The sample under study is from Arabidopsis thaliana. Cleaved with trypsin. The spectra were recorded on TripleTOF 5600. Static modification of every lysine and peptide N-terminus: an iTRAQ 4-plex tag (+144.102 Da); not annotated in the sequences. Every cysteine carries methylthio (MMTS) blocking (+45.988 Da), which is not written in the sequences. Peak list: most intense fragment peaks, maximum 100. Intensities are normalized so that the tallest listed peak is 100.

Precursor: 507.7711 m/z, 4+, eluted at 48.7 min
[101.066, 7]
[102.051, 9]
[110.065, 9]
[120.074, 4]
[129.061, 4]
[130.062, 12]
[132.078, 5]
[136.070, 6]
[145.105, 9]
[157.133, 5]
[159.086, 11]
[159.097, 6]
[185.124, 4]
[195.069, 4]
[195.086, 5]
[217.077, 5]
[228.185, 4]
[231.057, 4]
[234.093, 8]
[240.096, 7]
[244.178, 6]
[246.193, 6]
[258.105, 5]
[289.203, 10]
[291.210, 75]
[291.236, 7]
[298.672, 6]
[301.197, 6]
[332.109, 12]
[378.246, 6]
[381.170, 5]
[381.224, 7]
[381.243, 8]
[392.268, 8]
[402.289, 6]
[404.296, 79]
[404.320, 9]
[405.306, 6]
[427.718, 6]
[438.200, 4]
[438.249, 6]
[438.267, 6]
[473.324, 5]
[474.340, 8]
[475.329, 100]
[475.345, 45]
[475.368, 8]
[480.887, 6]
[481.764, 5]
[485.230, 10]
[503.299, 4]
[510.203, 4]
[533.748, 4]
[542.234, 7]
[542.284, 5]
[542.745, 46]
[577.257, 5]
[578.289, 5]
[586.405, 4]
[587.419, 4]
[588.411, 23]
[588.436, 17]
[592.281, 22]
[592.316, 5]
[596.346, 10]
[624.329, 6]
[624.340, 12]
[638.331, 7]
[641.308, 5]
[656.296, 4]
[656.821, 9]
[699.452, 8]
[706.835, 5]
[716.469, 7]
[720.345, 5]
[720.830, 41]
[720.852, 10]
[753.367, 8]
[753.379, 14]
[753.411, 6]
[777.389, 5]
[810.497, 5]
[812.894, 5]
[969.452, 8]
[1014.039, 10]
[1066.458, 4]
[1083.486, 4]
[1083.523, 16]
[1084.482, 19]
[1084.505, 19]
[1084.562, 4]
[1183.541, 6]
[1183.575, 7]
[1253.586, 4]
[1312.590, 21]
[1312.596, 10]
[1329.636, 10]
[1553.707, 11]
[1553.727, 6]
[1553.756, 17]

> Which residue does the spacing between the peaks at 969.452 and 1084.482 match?
The spacing of 115.030 matches aspartate (D), whose residue mass is 115.027.

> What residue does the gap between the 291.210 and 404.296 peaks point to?
For a gap of 113.086, the match is leucine or isoleucine (L/I), with residue mass 113.084.

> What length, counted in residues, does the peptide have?
A total of 15 residues.

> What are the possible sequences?
VHGWETDDVEQIAIK, 0.99

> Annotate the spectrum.
195.086 = int. HG | 244.178 = b1+ | 291.210 = y1+ | 332.109 = int. TDD | 381.170 = int. HGW | 381.243 = b2+ | 404.296 = y2+ | 427.718 = b6++ | 475.329 = y3+ | 485.230 = b7++ | 533.748 = b8-H2O++ | 542.745 = b8++ | 588.411 = y4+ | 592.281 = b9++ | 596.346 = a4+ | 624.340 = b4+ | 699.452 = y5-NH3+ | 716.469 = y5+ | 720.830 = b11++ | 753.379 = b5+ | 812.894 = b13++ | 969.452 = b7+ | 1066.458 = b8-H2O+ | 1084.482 = b8+ | 1183.541 = b9+ | 1312.590 = b10+ | 1553.727 = b12+

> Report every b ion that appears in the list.
b1, b2, b4, b5, b6, b7, b8, b9, b10, b11, b12 and b13.

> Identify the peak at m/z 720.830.
That peak, m/z 720.830, is b11++: the first 11 residues (VHGWETDDVEQ), charge 2+.

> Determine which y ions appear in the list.
y1, y2, y3, y4 and y5.

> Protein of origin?
Adenosine kinase 1 (ADK1, Q9SF85), residues 232 to 246 (other genes whose proteins hold it: 2).